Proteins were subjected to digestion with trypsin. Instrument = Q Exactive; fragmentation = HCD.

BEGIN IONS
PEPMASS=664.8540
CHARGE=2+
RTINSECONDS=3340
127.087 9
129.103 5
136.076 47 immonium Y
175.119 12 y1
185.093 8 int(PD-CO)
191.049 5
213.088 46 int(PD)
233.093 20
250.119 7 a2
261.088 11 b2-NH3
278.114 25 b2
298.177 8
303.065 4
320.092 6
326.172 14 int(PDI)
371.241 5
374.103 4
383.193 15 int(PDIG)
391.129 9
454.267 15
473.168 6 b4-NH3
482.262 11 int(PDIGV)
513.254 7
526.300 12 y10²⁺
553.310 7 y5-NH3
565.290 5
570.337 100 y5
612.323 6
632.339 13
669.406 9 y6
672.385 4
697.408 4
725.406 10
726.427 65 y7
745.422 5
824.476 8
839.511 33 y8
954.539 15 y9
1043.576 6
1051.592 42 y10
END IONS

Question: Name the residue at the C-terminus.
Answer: That is arginine (R).

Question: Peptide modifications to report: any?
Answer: None.

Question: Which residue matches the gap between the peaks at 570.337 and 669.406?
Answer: The separation is 99.069, consistent with valine (V) at residue mass 99.068.

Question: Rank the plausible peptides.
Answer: YNPDIGVPLGQR (confidence 99%)

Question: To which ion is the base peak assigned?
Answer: That peak, m/z 570.337, is y5: the last 5 residues (PLGQR), charge 1+.